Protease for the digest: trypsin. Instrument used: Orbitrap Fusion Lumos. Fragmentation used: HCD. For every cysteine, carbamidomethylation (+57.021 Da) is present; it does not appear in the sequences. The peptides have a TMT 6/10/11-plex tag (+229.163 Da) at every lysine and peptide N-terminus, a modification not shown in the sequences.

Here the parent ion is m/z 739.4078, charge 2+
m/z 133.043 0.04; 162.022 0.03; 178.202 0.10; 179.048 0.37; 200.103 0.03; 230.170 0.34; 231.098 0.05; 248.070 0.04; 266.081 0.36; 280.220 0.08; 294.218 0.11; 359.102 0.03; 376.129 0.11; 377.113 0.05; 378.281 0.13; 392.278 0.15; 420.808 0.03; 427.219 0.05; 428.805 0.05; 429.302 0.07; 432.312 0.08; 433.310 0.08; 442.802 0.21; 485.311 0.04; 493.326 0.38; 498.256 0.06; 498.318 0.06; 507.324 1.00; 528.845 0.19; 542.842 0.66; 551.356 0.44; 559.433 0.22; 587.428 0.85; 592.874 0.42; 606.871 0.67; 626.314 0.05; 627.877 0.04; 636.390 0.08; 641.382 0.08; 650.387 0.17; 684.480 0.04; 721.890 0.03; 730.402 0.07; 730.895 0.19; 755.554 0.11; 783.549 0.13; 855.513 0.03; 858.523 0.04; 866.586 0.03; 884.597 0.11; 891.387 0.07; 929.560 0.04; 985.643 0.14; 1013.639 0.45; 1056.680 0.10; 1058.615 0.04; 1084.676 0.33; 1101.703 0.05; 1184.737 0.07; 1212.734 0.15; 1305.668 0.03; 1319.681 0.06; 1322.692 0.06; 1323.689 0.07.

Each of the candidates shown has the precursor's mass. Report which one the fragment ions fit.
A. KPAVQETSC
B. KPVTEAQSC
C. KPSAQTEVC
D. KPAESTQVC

Select B (KPVTEAQSC). b and y ions matched: 8 for A, 15 for B, 5 for C and 5 for D.

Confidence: 0.99
Matched peaks: y1 (179.048), y2 (266.081), y8 (891.387), b1 (587.428), b2 (684.480), b3 (783.549), b4 (884.597), b4 2+ (442.802), b5 (1013.639), b5 2+ (507.324), b6 (1084.676), b6 2+ (542.842), b7 (1212.734), b7 2+ (606.871), b8 2+ (650.387), y2-H2O (248.070), y3-H2O (376.129), y3-NH3 (377.113), b4-H2O (866.586), b5-H2O 2+ (498.318), b8-H2O 2+ (641.382), a1 (559.433), a3 (755.554), a5 (985.643), a6 (1056.680), a7 (1184.737), precursor-H2O 2+ (730.402), precursor-NH3 2+ (730.895), int(AQ) (200.103), int(TE) (231.098), int(PVTE) (427.219), int(PVTEA) (498.256), int(PVTEAQ) (626.314), immonium C(cam) (133.043), tag ion (230.170)